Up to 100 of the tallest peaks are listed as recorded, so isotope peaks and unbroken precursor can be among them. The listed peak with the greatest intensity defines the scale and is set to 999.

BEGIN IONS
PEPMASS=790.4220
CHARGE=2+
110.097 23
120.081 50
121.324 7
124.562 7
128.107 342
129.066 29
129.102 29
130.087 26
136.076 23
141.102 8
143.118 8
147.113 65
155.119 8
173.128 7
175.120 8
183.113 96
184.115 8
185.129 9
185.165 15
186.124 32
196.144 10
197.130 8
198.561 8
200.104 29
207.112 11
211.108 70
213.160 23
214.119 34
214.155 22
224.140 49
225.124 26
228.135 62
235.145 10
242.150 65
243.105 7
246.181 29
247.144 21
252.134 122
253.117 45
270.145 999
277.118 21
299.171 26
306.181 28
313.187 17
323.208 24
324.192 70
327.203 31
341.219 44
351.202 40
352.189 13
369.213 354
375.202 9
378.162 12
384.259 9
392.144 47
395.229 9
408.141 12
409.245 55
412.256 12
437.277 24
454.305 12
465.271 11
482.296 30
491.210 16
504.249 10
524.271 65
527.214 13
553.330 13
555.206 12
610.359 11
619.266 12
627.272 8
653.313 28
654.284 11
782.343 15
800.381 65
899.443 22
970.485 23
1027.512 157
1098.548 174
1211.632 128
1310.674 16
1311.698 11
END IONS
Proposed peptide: [Acetyl]-LNVLAGAVFEDYVK (70%)
Neutral mass: 1578.829 Da
Assignments:
- immonium F, 120.081
- a1, 128.107
- AG internal, 129.066
- y1-H2O, 129.102
- y1-NH3, 130.087
- immonium Y, 136.076
- y1, 147.113
- LA internal, 185.129
- VL-CO internal, 185.165
- NV-CO internal, 186.124
- AGA internal, 200.104
- VL internal, 213.160
- NV internal, 214.119
- GAV internal, 228.135
- a2, 242.150
- y2, 246.181
- VF internal, 247.144
- b2-H2O, 252.134
- b2-NH3, 253.117
- b2, 270.145
- FE internal, 277.118
- AGAV internal, 299.171
- LAGA internal, 313.187
- NVL internal, 327.203
- a3, 341.219
- b3-H2O, 351.202
- b3-NH3, 352.189
- b3, 369.213
- GAVF internal, 375.202
- FED internal, 392.144
- EDY internal, 408.141
- y3, 409.245
- a4, 454.305
- b4-NH3, 465.271
- b4, 482.296
- VFED internal, 491.210
- y4, 524.271
- b5, 553.330
- FEDY internal, 555.206
- b6, 610.359
- y5, 653.313
- y6, 800.381
- y7, 899.443
- y8, 970.485
- y9, 1027.512
- y10, 1098.548
- y11, 1211.632

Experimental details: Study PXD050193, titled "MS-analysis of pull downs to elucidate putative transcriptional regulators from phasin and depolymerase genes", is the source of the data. Species sampled: Cupriavidus necator H16. Proteolysis was carried out with trypsin. The mass spectrometer was Q Exactive HF. Processing: isotope clusters collapsed and converted to charge 1; other peaks left as measured.